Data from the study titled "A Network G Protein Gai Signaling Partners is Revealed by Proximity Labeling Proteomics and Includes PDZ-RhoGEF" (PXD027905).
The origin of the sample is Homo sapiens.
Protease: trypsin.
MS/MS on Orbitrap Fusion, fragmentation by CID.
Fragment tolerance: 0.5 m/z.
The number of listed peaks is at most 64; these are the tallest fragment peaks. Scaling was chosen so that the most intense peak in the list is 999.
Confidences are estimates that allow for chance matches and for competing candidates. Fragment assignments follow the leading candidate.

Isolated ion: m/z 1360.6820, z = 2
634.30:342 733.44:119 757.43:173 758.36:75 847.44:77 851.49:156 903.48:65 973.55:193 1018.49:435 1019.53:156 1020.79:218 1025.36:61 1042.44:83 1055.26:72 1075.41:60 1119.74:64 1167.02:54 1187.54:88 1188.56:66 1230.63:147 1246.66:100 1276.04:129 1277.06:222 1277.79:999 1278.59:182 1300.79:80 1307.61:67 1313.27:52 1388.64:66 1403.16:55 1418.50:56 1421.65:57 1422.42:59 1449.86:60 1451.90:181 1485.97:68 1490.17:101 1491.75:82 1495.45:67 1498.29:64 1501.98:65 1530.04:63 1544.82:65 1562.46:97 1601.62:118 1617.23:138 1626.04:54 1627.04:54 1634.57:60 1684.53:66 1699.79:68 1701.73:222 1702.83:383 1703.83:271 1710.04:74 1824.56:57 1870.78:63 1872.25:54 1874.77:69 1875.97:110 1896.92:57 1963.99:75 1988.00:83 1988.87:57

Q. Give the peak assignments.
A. y7 757.43 | y9 +SE 973.55 | y11 +TI 1187.54 | y12 +L 1300.79 | y17 1702.83 | y19 +GD 1874.77 | y20 +L 1988.00 | b4 634.30 | b5 +V 733.44 | b7 +LG 903.48 | b8 +D 1018.49 | b9 +G 1075.41 | b11 +GN 1246.66 | b18 1963.99 | y7 isotope 758.36 | b8 isotope 1019.53 | y11 isotope 1188.56 | y17 isotope 1703.83 | y20 isotope 1988.87

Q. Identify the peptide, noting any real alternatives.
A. [+229.1629]-SMADVLGDGGNSSLTISEGPIVSER
Estimated probability: 0.99

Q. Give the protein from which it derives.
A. Protein ELYS (AHCTF1, Q8WYP5), residues 1452 to 1476.

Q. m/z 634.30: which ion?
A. m/z 634.30 is identified as b4, representing the first 4 residues (SMAD), charge 1+.